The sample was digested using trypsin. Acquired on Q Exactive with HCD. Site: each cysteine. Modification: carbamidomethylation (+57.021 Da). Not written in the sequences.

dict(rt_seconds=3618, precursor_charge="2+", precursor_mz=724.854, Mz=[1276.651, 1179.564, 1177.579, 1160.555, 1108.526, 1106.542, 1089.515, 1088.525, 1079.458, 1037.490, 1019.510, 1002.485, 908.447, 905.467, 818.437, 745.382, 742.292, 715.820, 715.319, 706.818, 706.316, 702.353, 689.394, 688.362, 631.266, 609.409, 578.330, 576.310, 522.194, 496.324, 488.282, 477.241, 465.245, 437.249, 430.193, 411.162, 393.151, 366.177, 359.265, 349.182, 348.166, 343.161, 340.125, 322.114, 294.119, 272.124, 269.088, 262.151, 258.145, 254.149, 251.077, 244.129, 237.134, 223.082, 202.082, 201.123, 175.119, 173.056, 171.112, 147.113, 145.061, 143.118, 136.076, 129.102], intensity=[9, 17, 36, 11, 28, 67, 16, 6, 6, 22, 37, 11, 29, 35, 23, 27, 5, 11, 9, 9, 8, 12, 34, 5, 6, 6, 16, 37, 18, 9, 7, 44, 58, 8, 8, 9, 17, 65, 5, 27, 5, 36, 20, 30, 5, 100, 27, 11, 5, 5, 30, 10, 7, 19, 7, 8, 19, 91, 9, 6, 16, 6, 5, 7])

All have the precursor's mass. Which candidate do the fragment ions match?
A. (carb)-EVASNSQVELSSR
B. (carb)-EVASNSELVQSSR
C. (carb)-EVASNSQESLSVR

(B)

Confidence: 0.90
Identified fragments:
* 143.12 = internal VA-CO
* 145.06 = a1
* 171.11 = internal VA
* 173.06 = b1
* 175.12 = y1
* 202.08 = internal SN
* 244.13 = a2
* 258.15 = internal VAS
* 262.15 = y2
* 272.12 = b2
* 343.16 = b3
* 349.18 = y3
* 430.19 = b4
* 477.24 = y4
* 576.31 = y5
* 631.27 = b6
* 689.39 = y6
* 818.44 = y7
* 905.47 = y8
* 1002.49 = y9-NH3
* 1019.51 = y9
* 1088.53 = y10-H2O
* 1089.52 = y10-NH3
* 1106.54 = y10
* 1160.56 = y11-NH3
* 1177.58 = y11
* 1276.65 = y12